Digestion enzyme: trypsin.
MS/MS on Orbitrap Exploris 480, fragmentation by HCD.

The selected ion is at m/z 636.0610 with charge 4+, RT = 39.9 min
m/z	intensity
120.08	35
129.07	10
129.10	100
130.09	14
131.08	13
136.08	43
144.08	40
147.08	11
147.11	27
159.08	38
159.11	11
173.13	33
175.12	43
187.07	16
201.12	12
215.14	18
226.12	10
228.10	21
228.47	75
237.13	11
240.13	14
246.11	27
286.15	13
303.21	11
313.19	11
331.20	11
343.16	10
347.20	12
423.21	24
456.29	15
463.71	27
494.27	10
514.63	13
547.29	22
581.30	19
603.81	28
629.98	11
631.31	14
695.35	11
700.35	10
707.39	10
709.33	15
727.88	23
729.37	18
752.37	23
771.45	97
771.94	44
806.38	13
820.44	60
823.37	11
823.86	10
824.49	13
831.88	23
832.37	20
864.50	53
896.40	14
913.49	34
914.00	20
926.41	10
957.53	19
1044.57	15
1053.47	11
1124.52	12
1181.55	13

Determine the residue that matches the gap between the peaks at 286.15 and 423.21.
Gap: 137.06 | Match: histidine (H) | Residue mass: 137.06

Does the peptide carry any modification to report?
Yes, it carries deamidation on N16.

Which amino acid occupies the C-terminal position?
R, that is, arginine.

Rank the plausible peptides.
ERHPGSFDVVHVKDAN(+0.98)GNSFATR, 90%

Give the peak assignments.
y1 +R 175.12 | y3 +AT 347.20 | y4 +F 494.27 | y5 +S 581.30 | y6 +N 695.35 | y7 +G 752.37 | y10 +DAN(+0.98) 1053.47 | y11 +K 1181.55 | y13++ +HV 709.33 | b2 +ER 286.15 | b3 +H 423.21 | b8 926.41 | b8++ 463.71 | b11++ +VVH 631.31 | y13-H2O++ 700.35 | b21-H2O++ 1124.52 | F immonium 120.08